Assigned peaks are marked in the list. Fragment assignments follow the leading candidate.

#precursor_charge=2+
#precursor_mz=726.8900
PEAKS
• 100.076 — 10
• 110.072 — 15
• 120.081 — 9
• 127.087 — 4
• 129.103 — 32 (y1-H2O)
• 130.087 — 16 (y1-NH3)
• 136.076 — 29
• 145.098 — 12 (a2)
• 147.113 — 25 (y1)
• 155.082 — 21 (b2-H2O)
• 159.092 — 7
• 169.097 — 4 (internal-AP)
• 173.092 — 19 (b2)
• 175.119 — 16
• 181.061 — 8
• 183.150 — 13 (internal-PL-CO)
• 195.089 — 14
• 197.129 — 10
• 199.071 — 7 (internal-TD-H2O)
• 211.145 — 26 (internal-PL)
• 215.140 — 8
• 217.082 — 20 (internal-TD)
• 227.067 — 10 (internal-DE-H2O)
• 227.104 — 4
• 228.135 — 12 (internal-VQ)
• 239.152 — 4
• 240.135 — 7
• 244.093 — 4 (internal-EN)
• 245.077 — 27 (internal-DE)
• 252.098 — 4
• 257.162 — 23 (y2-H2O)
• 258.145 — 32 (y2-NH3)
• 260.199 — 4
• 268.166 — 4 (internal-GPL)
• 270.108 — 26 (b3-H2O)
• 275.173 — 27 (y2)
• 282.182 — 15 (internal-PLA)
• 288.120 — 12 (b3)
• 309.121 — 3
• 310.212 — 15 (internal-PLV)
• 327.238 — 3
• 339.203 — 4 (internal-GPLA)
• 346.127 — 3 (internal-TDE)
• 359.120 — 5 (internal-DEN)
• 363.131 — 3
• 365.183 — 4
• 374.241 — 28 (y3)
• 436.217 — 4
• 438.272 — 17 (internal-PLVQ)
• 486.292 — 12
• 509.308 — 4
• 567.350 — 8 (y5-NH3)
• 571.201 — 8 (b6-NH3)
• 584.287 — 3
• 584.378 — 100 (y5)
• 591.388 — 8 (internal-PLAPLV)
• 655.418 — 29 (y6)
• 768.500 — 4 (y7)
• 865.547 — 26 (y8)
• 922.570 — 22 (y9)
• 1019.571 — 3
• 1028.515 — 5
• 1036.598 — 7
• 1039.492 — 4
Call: ATDENGPLAPLVQK [0.99]
Calculated mass: 1451.7620 Da | Mass error: +2.4 ppm | Backbone bonds with an ion: 10 of 13 | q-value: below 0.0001 | Protein match: Alpha-aminoadipate reductase (lys-3, Q1K933) | Precursor neutral mass: 1451.765 Da | Residues whose order the peaks leave open: A1-T2, E4-N5, P10-L11

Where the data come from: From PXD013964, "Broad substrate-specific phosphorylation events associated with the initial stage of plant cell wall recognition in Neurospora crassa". The biological source of the sample is Neurospora crassa. Sample details: strain: FGSC 2489; genotype: wild type; medium: Vogel's salts, pre-grown on 2% sucrose; treatment: D-xylose; dose: 2 mM; time: 2 minute. Protease used: trypsin. Spectra were acquired on Q Exactive.